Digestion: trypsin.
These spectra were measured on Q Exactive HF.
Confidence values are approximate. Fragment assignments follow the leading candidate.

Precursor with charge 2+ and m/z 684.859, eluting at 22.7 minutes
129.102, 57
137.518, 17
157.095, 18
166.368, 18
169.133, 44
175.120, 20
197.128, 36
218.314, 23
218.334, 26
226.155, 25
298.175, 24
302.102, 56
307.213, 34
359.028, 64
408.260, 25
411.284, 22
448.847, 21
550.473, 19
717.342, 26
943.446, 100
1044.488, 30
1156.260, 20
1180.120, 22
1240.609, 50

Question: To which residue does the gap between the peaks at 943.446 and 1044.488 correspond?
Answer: Measured gap 101.042 versus residue mass 101.048: a match to threonine (T).

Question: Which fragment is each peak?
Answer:
943.446	y8
1240.609	y11
307.213	b3-H2O
1044.488	y9
717.342	y6
226.155	b2
408.260	b4-H2O
298.175	internal PVT
175.120	y1

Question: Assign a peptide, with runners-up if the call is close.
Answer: KPVTPEQGEEVR (0.99)

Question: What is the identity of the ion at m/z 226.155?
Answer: Ion: b2. m/z: 226.155. Corresponds to the first 2 residues (KP), charge 1+.

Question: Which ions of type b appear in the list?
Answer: b2.